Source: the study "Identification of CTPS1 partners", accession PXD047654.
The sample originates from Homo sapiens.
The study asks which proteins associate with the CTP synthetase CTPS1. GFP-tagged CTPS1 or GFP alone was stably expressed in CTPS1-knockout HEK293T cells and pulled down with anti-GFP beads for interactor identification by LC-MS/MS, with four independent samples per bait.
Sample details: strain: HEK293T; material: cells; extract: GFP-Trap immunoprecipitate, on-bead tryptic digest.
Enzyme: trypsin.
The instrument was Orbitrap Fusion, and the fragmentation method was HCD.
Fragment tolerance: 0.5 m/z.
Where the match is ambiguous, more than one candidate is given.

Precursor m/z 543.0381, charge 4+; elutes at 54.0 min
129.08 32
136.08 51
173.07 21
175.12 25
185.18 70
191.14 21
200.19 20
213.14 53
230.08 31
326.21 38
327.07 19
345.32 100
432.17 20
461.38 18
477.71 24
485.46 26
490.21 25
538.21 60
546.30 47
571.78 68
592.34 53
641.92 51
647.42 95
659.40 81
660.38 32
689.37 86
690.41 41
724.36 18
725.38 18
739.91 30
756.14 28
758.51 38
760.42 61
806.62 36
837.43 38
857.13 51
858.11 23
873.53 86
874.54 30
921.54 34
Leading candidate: DNNLTTGKIYQYVINKER - very strong
PTMs: none
Elemental formula: C95H153N27O31
Precursor mass error: +0.3 ppm
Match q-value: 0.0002
Protein match: CTP synthase 1 (CTPS1, P17812)
Residues: 85-102
Organism: Homo sapiens
Observed mass: 2168.123 Da
Peak identities: 136.08 = Imm-Y | 175.12 = y1 | 230.08 = b2 | 432.17 = y3 | 461.38 = y7++ | 485.46 = y11+++ | 546.30 = y4 | 571.78 = y14+++ | 647.42 = y16+++ | 659.40 = y5 | 660.38 = y5 isotope | 756.14 = y12++ or b13++ | 758.51 = y6 | 806.62 = y13++ | 857.13 = y14++ | 921.54 = y7